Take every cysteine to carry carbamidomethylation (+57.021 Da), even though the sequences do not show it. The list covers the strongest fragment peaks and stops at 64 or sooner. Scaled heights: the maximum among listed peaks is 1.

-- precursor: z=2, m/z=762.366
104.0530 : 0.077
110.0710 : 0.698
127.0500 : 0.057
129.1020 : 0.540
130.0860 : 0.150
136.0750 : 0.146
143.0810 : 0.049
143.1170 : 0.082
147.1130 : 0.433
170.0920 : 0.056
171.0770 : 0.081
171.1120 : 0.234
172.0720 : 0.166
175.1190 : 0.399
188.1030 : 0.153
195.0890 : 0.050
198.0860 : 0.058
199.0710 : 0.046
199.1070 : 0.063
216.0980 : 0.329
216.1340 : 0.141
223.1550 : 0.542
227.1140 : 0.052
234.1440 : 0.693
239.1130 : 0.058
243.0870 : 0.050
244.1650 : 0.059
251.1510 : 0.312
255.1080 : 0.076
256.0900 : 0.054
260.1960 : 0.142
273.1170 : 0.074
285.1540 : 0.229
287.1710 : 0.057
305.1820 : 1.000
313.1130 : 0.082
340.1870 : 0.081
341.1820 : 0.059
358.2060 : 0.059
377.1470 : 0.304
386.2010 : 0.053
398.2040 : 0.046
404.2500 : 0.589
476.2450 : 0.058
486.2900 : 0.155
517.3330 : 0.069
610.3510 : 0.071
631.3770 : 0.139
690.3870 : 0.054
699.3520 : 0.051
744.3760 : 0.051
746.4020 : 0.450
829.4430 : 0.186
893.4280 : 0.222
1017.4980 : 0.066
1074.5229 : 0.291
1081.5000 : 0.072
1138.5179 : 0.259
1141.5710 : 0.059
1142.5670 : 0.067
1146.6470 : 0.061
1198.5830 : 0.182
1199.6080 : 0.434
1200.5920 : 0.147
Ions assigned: 147.1130: y1 +K | 234.1440: y2 +S | 305.1820: y3 +A | 404.2500: y4 +V | 517.3330: y5 +I | 631.3770: y6 +N | 746.4020: y7 +D | 893.4280: y8 +M[Oxidation] | 1081.5000: y10 +GM | 1138.5179: y11 +G | 171.1120: b2 +IG | 285.1540: b3 +N | 386.2010: b4 +T | 129.1020: y1-H2O | 130.0860: y1-NH3 | 216.1340: y2-H2O | 287.1710: y3-H2O | 829.4430: y8-CH4SO | 1017.4980: y10-CH4SO | 1074.5229: y11-CH4SO | 143.1170: a2 | 358.2060: a4 | 172.0720: int. GN | 188.1030: int. NT-CO | 198.0860: int. NT-H2O | 216.0980: int. NT | 255.1080: int. GNT-H2O | 273.1170: int. GNT | 104.0530: imm. M
Candidate peptides:
1) IGNTGGMM[Oxidation]DNIVASK | 0.90
2) IGNTGGM[Oxidation]MDNIVASK | 0.10
Too few site-determining ions to place the modification firmly.
Mods: oxidation on M8 | Elemental formula: C61H106N18O23S2 | Explained intensity: 59% | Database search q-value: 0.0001 | Taxon: Neurospora crassa

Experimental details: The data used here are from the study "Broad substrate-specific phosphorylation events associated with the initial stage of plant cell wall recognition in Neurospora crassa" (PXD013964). Species sampled: Neurospora crassa. Sample details: strain: FGSC 2489; genotype: wild type; medium: Vogel's salts, pre-grown on 2% sucrose; treatment: glucomannodextrins; dose: 2 mM; time: 2 minute. The digesting enzyme was trypsin. The instrument used was Q Exactive.